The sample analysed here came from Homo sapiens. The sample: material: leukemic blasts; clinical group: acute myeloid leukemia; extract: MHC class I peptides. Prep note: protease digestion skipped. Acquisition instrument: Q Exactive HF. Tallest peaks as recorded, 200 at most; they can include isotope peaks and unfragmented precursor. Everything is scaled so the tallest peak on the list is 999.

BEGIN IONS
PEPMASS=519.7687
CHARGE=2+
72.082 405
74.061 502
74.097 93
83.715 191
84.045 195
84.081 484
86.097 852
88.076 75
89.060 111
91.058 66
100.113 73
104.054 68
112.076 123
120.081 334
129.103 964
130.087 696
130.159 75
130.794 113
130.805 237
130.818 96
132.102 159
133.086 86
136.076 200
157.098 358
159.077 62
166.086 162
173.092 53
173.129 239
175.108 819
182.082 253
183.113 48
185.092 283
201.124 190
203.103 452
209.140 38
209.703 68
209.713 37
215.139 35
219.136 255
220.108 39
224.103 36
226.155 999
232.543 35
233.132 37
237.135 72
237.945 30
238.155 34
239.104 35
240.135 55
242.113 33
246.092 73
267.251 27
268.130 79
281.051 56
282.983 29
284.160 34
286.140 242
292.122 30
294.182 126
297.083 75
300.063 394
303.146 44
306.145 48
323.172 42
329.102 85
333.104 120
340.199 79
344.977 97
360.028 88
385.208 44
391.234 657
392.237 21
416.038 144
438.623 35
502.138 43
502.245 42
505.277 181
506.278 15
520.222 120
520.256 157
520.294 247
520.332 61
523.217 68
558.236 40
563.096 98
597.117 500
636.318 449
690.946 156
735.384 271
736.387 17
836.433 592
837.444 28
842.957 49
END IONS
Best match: TTTVMNPKF (confidence 99%)
PTMs: none | Calculated monoisotopic mass: 1037.5216 Da | Error: +1.2 ppm | Intensity explained: 37% | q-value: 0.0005 | Source protein: Integrin beta-2 (ITGB2, P05107) | Species: Homo sapiens | Measured neutral mass: 1037.523 Da | Stretches of unproven order: none
What each peak is: a2+ = 175.11, y3+ = 391.23, y7+ = 836.43, a1+ = 74.06, imm K-NH3 = 84.08, b2+ = 203.10, y5+ = 636.32, imm V = 72.08, imm F = 120.08, b2-H2O+ = 185.09, y6+ = 735.38, b3-H2O+ = 286.14, y4+ = 505.28, y1+ = 166.09, y2+ = 294.18, int. NPK = 340.20, imm M = 104.05, b4-H2O+ = 385.21, y7+ 13C = 837.44, y3+ 13C = 392.24, y6+ 13C = 736.39, y4+ 13C = 506.28